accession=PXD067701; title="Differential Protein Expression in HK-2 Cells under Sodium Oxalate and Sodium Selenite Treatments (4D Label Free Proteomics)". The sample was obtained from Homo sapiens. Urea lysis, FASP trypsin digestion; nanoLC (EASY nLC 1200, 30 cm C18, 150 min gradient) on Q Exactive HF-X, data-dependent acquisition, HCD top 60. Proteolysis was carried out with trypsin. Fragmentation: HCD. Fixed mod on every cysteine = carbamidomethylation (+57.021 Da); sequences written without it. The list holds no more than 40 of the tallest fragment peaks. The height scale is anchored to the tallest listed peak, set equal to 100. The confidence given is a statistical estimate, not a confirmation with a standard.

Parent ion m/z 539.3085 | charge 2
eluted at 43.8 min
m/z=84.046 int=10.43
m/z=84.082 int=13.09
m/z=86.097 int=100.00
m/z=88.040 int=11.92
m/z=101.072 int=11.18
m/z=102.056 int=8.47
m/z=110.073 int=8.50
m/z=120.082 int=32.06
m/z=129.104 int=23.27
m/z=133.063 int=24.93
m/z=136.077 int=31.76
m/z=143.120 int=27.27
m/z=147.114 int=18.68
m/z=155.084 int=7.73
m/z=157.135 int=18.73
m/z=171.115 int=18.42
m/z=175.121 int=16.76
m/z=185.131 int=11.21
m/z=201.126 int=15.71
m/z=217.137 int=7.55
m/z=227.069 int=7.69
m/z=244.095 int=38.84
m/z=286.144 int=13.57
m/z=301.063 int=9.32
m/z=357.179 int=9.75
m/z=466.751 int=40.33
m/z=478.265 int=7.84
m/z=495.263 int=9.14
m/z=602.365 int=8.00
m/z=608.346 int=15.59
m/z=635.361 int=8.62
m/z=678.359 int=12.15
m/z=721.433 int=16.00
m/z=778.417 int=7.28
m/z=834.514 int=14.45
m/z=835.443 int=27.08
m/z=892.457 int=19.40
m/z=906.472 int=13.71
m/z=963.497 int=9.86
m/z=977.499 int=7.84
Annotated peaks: y(1) +K 147.11, y(4) +NYA 495.26, y(5) +L 608.35, y(6) +L 721.43, y(7) +L 834.51, b(2) +DQ 244.10, b(3) +L 357.18, y(1)-18 129.10, y(2)-17 201.13, b(2)-17 227.07, a(1) 88.04, imm. Q-17 84.05, imm. K-17 84.08, imm. L/I 86.10, imm. Q 101.07, imm. Y 136.08
First choice: DQLLLNYAK 0.99
Formula: C49H80N12O15
Calculated monoisotopic mass: 1076.5866 Da
Precursor error: +14.7 ppm
Share of listed intensity explained: 49%
Protein match: Lamin-B1 (LMNB1, P20700)
Location: 115-123
Measured neutral mass: 1076.602 Da
Residues whose order the peaks leave open: D1-Q2, N6-A8